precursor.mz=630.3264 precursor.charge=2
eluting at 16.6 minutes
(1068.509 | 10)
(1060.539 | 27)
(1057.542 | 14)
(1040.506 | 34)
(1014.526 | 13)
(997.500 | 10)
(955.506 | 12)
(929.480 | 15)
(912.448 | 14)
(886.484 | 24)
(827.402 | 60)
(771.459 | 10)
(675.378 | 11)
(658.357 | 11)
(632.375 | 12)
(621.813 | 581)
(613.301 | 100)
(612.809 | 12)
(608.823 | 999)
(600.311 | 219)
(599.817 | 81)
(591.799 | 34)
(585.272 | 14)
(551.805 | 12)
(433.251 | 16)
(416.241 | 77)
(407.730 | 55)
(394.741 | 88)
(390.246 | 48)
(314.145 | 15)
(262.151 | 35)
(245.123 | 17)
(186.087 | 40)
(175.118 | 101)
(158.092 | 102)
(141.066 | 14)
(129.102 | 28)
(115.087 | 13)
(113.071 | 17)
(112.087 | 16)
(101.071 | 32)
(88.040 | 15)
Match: NAQDRLEK[Carbamyl]SR
Chance of being right: 90%
Modified residues: carbamylation on K8; Molecular formula: C49H86N20O19; Theoretical neutral mass: 1258.6378 Da; Precursor mass error: +0.3 ppm; Explained intensity: 40%; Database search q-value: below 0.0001; Neutral mass: 1258.638 Da; Order not fixed by the main ion series: N1-A2, L6-E7
Ion assignments: {"621.813": "precursor-NH3 2+", "158.092": "a2", "175.118": "y1", "416.241": "y6 2+", "827.402": "b7", "407.730": "y6-NH3 2+", "186.087": "b2", "262.151": "y2", "101.071": "imm. Q", "245.123": "y2-NH3", "433.251": "y3", "112.087": "imm. R-NH3", "929.480": "y7-NH3", "88.040": "imm. D", "314.145": "b3", "585.272": "b5", "1057.542": "y8-NH3", "658.357": "y5-NH3", "675.378": "y5", "1068.509": "b9-NH3"}

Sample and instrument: The sample was obtained from Dreissena polymorpha. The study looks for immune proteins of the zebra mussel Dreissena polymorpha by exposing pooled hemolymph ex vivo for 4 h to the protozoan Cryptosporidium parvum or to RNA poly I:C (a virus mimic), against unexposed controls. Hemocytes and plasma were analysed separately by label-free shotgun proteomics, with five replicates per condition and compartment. Protease for the digest: trypsin. Data were collected on Q Exactive HF.